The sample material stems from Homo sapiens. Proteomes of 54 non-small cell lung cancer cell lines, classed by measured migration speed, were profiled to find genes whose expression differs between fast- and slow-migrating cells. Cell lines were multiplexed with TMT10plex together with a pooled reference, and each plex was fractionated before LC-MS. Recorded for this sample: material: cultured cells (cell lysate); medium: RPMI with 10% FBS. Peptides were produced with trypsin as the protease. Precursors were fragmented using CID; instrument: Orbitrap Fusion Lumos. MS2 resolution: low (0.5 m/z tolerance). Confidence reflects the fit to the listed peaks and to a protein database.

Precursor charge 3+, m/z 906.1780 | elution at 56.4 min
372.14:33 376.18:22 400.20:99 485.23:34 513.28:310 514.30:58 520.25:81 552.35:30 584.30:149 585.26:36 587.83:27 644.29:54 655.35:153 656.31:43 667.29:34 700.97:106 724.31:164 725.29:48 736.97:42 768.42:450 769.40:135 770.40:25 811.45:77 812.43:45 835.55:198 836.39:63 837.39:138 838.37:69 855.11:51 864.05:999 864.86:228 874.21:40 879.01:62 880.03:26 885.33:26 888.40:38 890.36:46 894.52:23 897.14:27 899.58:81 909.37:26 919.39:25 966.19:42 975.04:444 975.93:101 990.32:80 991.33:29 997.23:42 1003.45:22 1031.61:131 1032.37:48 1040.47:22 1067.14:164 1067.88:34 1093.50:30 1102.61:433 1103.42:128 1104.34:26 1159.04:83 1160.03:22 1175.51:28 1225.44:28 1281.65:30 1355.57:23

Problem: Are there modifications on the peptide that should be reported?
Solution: Yes. Reportable: a TMT 6/10/11-plex tag on the N-terminus, trioxidation on C7 and a TMT 6/10/11-plex tag on K23.

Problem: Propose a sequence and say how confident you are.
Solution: [TMT6plex]-GLIAAIC[Trioxidation]AGPTALLAHEIGFGSK[TMT6plex] (90%)

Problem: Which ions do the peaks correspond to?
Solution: 372.14 a2, 376.18 y1, 400.20 b2, 485.23 a3, 513.28 b3, 514.30 b3 13C, 520.25 y3, 552.35 y8++, 584.30 b4, 585.26 b4 13C, 587.83 y9++, 655.35 b5, 656.31 b5 13C, 667.29 y4, 700.97 y11++, 724.31 y5, 725.29 y5 13C, 768.42 b6, 769.40 b6 13C, 835.55 y14++, 837.39 y6, 838.37 y6 13C, 864.05 y15++, 899.58 y16++, 919.39 b7, 975.04 y17++, 990.32 b8, 991.33 b8 13C, 1031.61 y18++, 1067.14 y19++, 1102.61 y20++, 1159.04 y21++

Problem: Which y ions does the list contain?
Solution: y1, y3, y4, y5, y6, y8, y9, y11, y14, y15, y16, y17, y18, y19, y20 and y21.

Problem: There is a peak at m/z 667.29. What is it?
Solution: The peak at m/z 667.29 comes from y4, that is, the last 4 residues (FGSK), charge 1+.

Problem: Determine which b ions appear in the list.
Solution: b2, b3, b4, b5, b6, b7 and b8.

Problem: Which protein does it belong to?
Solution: Parkinson disease protein 7 (PARK7, Q99497), residues 100 to 122.